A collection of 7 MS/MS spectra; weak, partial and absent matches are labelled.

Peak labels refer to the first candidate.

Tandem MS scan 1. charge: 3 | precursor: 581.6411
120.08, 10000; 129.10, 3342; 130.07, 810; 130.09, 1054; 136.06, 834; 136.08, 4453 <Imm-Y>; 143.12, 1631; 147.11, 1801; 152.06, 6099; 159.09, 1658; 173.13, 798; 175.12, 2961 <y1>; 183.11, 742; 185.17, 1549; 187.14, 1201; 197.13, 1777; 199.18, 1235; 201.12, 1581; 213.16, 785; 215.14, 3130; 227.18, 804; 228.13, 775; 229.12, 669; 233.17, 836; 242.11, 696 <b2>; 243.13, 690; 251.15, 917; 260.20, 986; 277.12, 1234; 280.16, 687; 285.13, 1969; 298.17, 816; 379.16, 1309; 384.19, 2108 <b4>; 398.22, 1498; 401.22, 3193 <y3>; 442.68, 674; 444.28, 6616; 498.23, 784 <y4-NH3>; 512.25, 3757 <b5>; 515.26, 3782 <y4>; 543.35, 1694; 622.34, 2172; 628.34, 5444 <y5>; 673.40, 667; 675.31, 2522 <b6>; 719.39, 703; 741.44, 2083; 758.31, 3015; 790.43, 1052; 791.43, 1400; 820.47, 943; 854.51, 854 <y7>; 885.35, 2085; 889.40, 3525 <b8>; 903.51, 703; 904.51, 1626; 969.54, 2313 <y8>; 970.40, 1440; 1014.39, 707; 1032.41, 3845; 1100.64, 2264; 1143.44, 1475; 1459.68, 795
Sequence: [+57.0215]-SPAAQYVDLLLNPER - 0.70

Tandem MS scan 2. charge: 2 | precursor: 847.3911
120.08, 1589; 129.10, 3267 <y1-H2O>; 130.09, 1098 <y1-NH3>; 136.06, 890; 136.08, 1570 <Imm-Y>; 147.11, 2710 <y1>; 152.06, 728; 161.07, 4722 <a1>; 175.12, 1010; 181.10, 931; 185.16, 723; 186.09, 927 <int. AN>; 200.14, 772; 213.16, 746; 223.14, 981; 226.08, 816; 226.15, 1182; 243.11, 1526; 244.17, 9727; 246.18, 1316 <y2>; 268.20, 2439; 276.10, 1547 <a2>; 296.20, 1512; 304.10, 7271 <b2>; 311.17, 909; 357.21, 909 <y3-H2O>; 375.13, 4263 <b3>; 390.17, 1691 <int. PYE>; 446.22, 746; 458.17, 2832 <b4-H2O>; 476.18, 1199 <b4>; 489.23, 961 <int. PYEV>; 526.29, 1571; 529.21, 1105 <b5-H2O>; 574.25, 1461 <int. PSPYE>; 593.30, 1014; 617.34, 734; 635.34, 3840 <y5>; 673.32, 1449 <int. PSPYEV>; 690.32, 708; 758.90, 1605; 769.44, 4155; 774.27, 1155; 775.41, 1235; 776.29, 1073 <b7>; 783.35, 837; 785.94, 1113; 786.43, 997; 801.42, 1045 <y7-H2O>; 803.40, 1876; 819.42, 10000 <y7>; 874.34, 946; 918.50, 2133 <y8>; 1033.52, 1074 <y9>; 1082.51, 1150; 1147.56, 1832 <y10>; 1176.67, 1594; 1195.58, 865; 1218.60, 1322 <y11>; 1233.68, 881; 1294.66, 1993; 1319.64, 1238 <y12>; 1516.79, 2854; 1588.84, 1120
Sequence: [+57.0215]-MDATANDVPSPYEVK - 0.70

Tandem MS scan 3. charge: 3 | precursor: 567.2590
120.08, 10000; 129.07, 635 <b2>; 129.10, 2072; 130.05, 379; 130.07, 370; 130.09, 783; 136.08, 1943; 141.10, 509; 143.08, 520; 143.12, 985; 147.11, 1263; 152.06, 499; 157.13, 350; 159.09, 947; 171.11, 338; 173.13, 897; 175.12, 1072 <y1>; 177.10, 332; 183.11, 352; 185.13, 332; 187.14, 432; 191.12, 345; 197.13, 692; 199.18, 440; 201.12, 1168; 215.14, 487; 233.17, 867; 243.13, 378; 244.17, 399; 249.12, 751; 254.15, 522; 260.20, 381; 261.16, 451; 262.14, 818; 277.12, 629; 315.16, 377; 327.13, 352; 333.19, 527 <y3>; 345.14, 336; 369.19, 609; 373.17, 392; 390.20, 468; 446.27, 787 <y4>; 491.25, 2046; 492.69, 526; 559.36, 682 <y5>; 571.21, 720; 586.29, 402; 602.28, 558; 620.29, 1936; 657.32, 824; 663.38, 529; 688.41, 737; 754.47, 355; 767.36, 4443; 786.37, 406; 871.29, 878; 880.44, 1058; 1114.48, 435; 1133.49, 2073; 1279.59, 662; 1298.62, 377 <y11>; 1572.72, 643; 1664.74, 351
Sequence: GAGTDEGC[+57.0215]LIEILASR, carrying a calcium ion in place of two protons (+37.947 Da) at an undetermined site - 0.40

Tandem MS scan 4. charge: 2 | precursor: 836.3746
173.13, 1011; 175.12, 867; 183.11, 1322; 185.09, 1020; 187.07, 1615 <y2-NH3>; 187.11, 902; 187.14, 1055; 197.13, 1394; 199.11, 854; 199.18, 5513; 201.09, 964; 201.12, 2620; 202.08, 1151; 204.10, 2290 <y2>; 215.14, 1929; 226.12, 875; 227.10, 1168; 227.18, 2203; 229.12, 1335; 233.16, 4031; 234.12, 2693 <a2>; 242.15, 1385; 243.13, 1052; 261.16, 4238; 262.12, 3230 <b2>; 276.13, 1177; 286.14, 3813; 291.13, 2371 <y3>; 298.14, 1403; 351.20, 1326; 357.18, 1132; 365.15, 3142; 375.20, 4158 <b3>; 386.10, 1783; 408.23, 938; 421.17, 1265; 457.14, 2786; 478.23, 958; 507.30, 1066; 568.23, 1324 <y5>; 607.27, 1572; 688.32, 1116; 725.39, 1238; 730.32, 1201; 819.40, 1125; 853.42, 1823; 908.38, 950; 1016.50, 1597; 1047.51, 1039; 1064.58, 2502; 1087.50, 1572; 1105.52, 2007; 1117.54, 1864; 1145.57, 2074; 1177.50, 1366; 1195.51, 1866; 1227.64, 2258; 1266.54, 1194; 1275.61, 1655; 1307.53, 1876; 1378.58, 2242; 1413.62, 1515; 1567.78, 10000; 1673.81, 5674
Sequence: NFILDQC[+57.0215]NVYNSGQ - 0.75

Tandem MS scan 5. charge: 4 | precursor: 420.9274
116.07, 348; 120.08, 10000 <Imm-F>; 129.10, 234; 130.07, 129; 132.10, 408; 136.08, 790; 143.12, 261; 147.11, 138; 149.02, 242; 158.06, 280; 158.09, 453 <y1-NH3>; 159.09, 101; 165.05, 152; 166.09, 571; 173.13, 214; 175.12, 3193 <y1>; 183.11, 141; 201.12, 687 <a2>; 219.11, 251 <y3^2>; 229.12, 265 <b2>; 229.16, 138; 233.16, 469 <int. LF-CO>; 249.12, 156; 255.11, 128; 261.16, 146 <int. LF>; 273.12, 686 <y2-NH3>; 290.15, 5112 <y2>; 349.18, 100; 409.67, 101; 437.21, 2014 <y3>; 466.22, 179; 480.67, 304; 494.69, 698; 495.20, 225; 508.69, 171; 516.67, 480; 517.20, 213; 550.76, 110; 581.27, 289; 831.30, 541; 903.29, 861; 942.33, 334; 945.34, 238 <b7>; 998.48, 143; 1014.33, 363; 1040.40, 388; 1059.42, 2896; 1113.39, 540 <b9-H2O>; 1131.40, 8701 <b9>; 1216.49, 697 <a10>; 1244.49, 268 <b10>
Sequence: VEFEELC[+57.0215]ADLFDR plus a calcium ion in place of two protons (+37.947 Da), site not determined - 0.90
From protein: Hypoxia up-regulated protein 1 (Hyou1, Q9JKR6) | Protein positions: 346-358

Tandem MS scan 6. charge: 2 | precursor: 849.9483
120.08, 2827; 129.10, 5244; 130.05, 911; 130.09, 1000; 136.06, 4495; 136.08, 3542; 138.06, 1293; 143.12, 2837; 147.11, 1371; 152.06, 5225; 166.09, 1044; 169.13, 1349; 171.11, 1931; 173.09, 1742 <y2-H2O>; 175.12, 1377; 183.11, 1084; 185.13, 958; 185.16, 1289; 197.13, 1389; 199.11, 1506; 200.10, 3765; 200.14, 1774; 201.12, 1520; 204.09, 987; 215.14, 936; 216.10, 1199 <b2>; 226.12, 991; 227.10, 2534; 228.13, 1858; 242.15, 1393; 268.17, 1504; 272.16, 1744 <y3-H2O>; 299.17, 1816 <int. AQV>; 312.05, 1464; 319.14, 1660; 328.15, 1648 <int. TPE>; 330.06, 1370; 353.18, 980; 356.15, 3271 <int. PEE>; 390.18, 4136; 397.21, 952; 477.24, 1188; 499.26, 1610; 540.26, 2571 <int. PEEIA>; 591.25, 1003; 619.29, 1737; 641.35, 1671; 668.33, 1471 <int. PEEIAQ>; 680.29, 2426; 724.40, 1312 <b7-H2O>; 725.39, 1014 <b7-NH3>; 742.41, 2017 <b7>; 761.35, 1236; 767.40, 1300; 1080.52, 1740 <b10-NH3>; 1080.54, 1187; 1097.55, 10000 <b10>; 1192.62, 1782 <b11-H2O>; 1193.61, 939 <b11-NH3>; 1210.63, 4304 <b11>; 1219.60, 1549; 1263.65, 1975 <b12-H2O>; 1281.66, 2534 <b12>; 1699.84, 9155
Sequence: QSKPVTTPEEIAQVAT - 0.90
Calculated mass: 1697.8836 Da | Precursor mass error: -0.9 ppm | From protein: 60 kDa heat shock protein, mitochondrial (Hspd1, P63038) | Protein positions: 158-173 | Residues the ladder does not order: Q1-S2, K3-T7, P8-E10, Q13-T16

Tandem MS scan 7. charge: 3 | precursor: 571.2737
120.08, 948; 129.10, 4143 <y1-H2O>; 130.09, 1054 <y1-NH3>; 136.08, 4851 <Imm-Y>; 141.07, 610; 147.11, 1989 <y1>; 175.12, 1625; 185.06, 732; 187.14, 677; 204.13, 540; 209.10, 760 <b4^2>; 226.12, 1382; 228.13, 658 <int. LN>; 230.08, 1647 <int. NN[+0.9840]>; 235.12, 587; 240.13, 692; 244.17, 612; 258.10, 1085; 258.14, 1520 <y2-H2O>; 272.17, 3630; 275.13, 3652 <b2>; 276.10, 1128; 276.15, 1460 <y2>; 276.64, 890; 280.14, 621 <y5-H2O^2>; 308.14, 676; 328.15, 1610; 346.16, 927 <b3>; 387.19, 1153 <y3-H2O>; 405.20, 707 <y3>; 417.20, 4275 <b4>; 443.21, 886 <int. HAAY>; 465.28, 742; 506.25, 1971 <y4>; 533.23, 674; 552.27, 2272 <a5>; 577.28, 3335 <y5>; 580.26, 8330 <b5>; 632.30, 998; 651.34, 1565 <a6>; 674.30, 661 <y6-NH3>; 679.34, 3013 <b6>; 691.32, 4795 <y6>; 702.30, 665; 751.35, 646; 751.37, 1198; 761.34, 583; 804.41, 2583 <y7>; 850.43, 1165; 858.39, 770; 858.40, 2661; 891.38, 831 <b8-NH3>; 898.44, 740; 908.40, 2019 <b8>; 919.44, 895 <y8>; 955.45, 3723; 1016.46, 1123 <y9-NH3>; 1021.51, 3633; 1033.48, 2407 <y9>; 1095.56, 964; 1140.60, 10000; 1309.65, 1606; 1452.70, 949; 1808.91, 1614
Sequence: HHAAYVNN[+0.9840]LNATEEK - 0.95
Calculated mass: 1710.7962 Da | Precursor mass error: +1.8 ppm | From protein: Superoxide dismutase [Mn], mitochondrial (Sod2, P09671) | Protein positions: 54-68 | Residues the ladder does not order: none

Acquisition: The specimen is from Mus musculus. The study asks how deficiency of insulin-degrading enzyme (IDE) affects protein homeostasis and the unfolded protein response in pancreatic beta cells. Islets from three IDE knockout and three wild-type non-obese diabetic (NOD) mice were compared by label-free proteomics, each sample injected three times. The peptides come from proteins digested with trypsin. Instrument used: timsTOF. Where isotope peaks gave a fragment's charge, it was converted to its singly charged m/z.